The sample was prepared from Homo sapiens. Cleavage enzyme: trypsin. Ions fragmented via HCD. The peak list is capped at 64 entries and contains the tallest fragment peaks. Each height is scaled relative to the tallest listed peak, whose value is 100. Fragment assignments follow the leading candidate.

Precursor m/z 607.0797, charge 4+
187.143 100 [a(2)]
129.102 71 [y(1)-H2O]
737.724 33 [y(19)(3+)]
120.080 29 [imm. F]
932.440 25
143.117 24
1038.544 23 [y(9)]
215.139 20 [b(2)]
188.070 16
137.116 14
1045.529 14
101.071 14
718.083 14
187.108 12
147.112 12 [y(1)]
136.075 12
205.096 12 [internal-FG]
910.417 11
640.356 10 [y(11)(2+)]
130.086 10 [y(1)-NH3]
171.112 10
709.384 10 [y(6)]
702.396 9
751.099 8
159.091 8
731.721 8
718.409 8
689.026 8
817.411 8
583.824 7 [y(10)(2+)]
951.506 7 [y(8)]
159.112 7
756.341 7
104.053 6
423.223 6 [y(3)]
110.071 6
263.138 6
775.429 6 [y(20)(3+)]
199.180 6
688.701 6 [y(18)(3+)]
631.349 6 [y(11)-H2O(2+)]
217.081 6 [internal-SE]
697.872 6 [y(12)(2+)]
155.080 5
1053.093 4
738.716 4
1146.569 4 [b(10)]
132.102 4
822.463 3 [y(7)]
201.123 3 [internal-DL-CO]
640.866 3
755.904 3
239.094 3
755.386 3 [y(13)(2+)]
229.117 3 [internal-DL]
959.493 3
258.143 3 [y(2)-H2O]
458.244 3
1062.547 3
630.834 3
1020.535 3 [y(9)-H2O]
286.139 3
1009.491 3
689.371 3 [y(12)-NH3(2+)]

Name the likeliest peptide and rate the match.
TLFGRDLLDDLKSELTGKFEK
Confidence: 99%
Also possible: none close

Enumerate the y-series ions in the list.
y1, y3, y6, y7, y8, y9, y10, y11, y12, y13, y18, y19 and y20.

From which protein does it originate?
Annexin A5 (ANXA5, P08758), residues 59 to 79.